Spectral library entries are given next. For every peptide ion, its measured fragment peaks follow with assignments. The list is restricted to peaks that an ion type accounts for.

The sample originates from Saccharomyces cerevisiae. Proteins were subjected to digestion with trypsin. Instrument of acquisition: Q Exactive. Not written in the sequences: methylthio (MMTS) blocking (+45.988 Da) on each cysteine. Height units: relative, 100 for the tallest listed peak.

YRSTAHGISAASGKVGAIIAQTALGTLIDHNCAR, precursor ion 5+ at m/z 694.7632
-----
242.149 [23] internal GAI
272.160 [9] internal ISA
313.186 [25] internal IAQ
341.218 [66] internal VGAI
355.233 [23] internal GAII
358.678 [9] b6++
387.187 [73] b7++
443.729 [33] b8++
509.194 [31] y4
513.761 [26] b10-H2O++
522.765 [9] b10++
558.285 [12] b11++
573.262 [25] y10++
579.285 [30] b5
601.801 [10] b12++
629.804 [28] y11++
646.252 [82] y5
665.324 [20] y12++
665.823 [22] y12++ isotope
715.836 [13] y13++
716.345 [49] b6
761.279 [64] y6
771.367 [22] y14-NH3++
779.867 [23] y14++
806.384 [12] y15-H2O++
807.920 [10] b17++
815.393 [89] y15++
815.890 [100] y15++ isotope
871.936 [64] y16++
872.435 [76] y16++ isotope
874.365 [58] y7
987.441 [32] y8
992.506 [12] y19++
1088.502 [25] y9
1145.509 [93] y10
1258.605 [38] y11
1329.626 [12] y12
1430.685 [22] y13
1431.683 [25] y13 isotope
-----
How sure: confident

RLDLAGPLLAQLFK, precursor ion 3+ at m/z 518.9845
-----
112.087 [1] imm. R-NH3
120.081 [16] imm. F
127.087 [4] b2-NH3++
129.102 [6] y1-H2O
130.087 [6] y1-NH3
147.113 [9] y1
155.081 [4] internal GP
157.134 [1] internal LA-CO
183.149 [12] internal PL-CO
185.128 [2] internal LA
200.103 [9] internal AQ
211.144 [6] internal PL
233.165 [9] internal LF-CO
261.160 [5] internal LF
268.164 [5] y4++
276.170 [2] b5-H2O++
294.181 [16] y2
313.186 [16] internal LAQ
324.229 [1] internal PLL
362.209 [2] b7++
381.250 [1] internal GPLL
385.219 [15] b3
407.266 [10] y3
426.271 [5] internal LLAQ
465.295 [3] y8++
498.304 [26] b4
517.310 [2] y4-H2O
523.324 [1] internal PLLAQ
535.323 [6] y4
541.342 [7] a5
569.340 [15] b5
598.365 [9] a6
606.360 [33] y5
626.361 [100] b6
719.444 [33] y6
808.505 [10] a8
832.529 [15] y7
836.498 [19] b8
929.586 [3] y8
986.595 [1] y9
-----
How sure: confident

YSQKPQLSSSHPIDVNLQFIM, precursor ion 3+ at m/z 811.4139
-----
263.142 [33] y2
344.195 [6] internal SQK
361.150 [12] b3-H2O
379.161 [6] b3
507.256 [6] b4
539.279 [12] internal PIDVN
732.362 [6] b6
784.885 [14] b14++
834.421 [24] b15++
882.445 [5] b16-H2O++
891.443 [100] b16++
947.982 [26] b17++
1003.501 [5] b18-NH3++
1012.017 [53] b18++
1085.549 [14] b19++
1243.596 [18] b11
-----
How sure: confident

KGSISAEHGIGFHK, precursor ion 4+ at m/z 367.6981
-----
102.055 [15] imm. E
110.071 [100] imm. H
120.081 [42] imm. F
129.102 [73] y1-H2O
130.086 [34] y1-NH3
147.112 [49] y1
186.123 [16] b2
255.144 [11] b3-H2O
266.160 [10] y2-H2O
273.154 [28] b3
284.173 [17] y2
358.244 [10] a4
386.239 [24] b4
398.215 [23] y7++
453.731 [9] y8-H2O++
488.261 [22] y4
498.256 [13] y9++
519.268 [42] b11++
532.766 [9] y10-H2O++
541.772 [21] y10++
658.362 [34] y6
795.423 [17] y7
-----
How sure: confident

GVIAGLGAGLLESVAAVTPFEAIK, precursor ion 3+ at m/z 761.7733
-----
157.097 [7] b2
171.112 [9] internal GL
173.128 [7] internal VT-CO
183.113 [6] internal VT-H2O
185.128 [6] internal IA
186.087 [6] internal GAG
201.122 [8] internal VT
217.133 [16] internal PF-CO
242.149 [18] internal IAG
243.132 [9] internal LE
245.127 [20] internal PF
270.180 [52] b3
331.235 [14] y3
341.217 [20] b4
370.244 [17] a5
374.170 [19] internal PFE
398.237 [34] b5
445.207 [33] internal PFEA
460.274 [14] y4
475.214 [6] internal TPFE
483.331 [8] a6
511.323 [18] b6
558.287 [7] internal PFEAI
568.340 [8] b7
696.403 [13] b9
704.397 [100] y6
805.444 [86] y7
809.479 [17] b10
904.510 [45] y8
975.547 [64] y9
1046.583 [86] y10
1120.627 [15] b13-H2O
1145.637 [7] y11
1232.682 [22] y12
1361.720 [17] y13
-----
How sure: confident